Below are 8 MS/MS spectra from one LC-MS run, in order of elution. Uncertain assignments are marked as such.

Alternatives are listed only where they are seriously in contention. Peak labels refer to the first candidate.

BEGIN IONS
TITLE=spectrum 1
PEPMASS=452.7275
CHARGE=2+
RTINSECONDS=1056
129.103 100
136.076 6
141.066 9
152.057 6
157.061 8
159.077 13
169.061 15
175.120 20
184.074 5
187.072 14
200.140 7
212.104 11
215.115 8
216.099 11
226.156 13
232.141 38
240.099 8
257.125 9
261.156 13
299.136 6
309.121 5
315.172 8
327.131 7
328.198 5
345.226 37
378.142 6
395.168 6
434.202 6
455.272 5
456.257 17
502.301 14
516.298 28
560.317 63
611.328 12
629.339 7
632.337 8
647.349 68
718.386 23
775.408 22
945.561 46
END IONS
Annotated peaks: {"a(2)": 159.08, "b(2)-H2O": 169.06, "y(1)": 175.12, "b(2)": 187.07, "y(2)-NH3": 215.12, "int. SQ": 216.10, "y(2)": 232.14, "b(3)-H2O": 240.10, "y(6)-H2O(2+)": 315.17, "b(4)-H2O": 327.13, "y(3)-NH3": 328.20, "y(3)": 345.23, "y(4)-H2O": 455.27, "y(4)-NH3": 456.26, "y(5)": 560.32, "y(6)-H2O": 629.34, "y(6)": 647.35, "y(7)": 718.39, "y(8)": 775.41}
Likeliest peptide: EGASSQIGR [confident]
Calculated monoisotopic mass: 903.4410 Da
Error: -0.6 ppm
Explained intensity: 54%
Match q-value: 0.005
Order not shown by the fragments: S5-Q6

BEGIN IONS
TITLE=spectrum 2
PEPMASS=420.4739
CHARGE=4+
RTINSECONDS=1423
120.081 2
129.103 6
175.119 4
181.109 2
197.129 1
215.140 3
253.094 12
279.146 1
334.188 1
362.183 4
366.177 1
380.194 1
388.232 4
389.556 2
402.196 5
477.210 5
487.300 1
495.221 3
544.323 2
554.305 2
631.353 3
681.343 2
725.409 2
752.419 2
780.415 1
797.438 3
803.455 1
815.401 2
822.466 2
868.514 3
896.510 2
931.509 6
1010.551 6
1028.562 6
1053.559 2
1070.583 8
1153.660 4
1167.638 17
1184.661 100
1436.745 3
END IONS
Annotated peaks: {"y(1)": 175.12, "a(2)": 215.14, "int. HD": 253.09, "b(3)-H2O": 362.18, "b(6)-NH3(2+)": 366.18, "b(3)": 380.19, "y(3)": 388.23, "b(4)-H2O": 477.21, "y(4)": 487.30, "b(4)": 495.22, "y(5)": 544.32, "y(6)": 631.35, "y(9)": 931.51, "y(10)-NH3": 1070.58, "y(11)-NH3": 1167.64, "y(11)": 1184.66, "y(13)": 1436.75}
Likeliest peptide: EIHDPRSGRSGVVNR [confident]
Calculated monoisotopic mass: 1677.8659 Da
Error: +0.3 ppm
Explained intensity: 75%
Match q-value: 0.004
Order not shown by the fragments: E1-I2, P5-R6, S7-R9, V13-N14

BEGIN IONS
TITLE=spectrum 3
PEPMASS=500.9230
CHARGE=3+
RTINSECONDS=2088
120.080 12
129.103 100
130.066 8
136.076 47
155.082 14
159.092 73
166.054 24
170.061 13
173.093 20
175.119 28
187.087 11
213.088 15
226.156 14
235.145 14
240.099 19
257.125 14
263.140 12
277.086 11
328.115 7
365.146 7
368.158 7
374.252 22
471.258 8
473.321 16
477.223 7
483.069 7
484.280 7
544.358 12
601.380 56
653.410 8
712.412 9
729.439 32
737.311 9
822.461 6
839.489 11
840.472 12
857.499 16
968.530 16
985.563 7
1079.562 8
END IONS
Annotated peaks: {"Imm-W": 159.09, "a(2)": 173.09, "y(1)": 175.12, "int. QQ": 257.13, "y(3)": 374.25, "y(4)": 473.32, "y(5)": 544.36, "y(6)": 601.38, "y(7)-NH3": 712.41, "y(7)": 729.44, "y(8)-NH3": 840.47, "y(8)": 857.50, "y(9)-NH3": 968.53, "y(9)": 985.56}
Likeliest peptide: EAWEQQQGAVAKR [confident]
Calculated monoisotopic mass: 1499.7481 Da
Error: -0.6 ppm
Explained intensity: 45%
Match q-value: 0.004
Order not shown by the fragments: E1-E4, A11-K12

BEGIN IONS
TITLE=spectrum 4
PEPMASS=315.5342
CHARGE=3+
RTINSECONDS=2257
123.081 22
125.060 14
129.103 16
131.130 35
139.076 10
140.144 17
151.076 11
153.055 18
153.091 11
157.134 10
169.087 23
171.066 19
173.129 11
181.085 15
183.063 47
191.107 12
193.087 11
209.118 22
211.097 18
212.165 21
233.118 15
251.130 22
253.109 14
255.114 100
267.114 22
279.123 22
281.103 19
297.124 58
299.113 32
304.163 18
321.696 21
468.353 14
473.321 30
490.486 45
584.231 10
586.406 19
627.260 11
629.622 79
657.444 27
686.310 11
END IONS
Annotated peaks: {"y(4)": 473.32, "y(5)": 586.41, "y(6)": 657.44}
Likeliest peptide: STVALAKVR [possible]

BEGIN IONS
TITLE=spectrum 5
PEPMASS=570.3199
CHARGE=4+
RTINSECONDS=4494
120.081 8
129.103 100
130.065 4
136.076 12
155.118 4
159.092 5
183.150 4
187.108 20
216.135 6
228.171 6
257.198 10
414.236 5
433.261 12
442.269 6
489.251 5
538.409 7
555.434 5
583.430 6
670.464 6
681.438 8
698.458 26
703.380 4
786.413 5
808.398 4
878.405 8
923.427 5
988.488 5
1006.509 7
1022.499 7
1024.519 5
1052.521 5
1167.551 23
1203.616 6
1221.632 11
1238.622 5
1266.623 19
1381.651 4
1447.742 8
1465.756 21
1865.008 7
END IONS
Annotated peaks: {"Imm-F": 120.08, "b(2)(2+)": 129.10, "Imm-Y": 136.08, "Imm-W": 159.09, "y(2)": 187.11, "int. SK": 216.14, "int. KV": 228.17, "b(2)": 257.20, "int. DVKA": 414.24, "int. KVVD": 442.27, "a(5)": 555.43, "b(5)": 583.43, "a(6)": 670.46, "b(6)-NH3": 681.44, "b(6)": 698.46, "int. PFSKKD": 703.38, "y(12)-H2O": 1465.76, "b(15)": 1865.01}
Likeliest peptide: KKKVVDPFSKKDWYDVKAP [probable]
Calculated monoisotopic mass: 2277.2521 Da
Error: -0.7 ppm
Explained intensity: 62%
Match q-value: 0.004
Order not shown by the fragments: K3-V5, P7-D15, V16-K17, A18-P19

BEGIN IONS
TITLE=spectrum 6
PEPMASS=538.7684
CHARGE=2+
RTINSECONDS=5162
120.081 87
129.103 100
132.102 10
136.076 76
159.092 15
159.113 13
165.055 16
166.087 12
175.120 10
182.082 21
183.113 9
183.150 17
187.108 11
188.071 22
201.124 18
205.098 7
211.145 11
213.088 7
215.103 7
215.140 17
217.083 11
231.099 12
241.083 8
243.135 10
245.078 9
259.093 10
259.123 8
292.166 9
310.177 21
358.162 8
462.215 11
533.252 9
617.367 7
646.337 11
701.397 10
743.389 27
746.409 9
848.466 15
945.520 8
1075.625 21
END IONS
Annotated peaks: {"Imm-F": 120.08, "Imm-Y": 136.08, "y(1)": 182.08, "a(2)": 215.14, "b(2)": 243.14, "y(2)-H2O": 292.17, "y(2)": 310.18, "b(3)": 358.16}
Likeliest peptide: IEDVFYKY [possible]

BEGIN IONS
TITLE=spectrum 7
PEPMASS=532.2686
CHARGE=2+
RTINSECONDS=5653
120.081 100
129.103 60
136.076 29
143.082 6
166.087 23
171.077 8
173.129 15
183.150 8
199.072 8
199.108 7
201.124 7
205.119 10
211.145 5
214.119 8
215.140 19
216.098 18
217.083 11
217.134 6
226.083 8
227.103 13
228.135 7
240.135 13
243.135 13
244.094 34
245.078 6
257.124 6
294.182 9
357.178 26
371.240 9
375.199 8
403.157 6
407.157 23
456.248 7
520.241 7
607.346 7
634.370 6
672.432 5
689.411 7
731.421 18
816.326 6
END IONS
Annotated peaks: {"Imm-Y": 136.08, "y(2)": 205.12, "a(2)": 216.10, "b(2)-H2O": 226.08, "b(2)": 244.09, "b(3)": 407.16, "b(4)": 520.24}
Likeliest peptide: NEYLLPESV [likely]

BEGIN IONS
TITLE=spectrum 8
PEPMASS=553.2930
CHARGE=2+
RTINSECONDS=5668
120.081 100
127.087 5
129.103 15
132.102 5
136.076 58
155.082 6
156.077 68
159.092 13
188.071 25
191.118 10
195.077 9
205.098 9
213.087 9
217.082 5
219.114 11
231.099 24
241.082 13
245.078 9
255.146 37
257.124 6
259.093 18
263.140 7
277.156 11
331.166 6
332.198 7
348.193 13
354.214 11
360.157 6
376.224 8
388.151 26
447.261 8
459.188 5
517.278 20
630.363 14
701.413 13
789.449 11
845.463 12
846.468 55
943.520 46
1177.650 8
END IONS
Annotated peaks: {"Imm-Y": 136.08, "Imm-W": 159.09, "y(1)": 205.10, "y(5)": 701.41, "y(7)": 845.46}
Likeliest peptide: YPGSIQVRW [possible]

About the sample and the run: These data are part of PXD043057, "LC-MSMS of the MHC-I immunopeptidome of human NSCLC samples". This sample is of Homo sapiens origin. Recorded for this sample: material: lung tumor tissue; clinical group: non-small cell lung carcinoma; extract: MHC class I immunoprecipitation (W6/32), eluted peptides. The samples were not digested with a protease. Acquisition was done on orbitrap.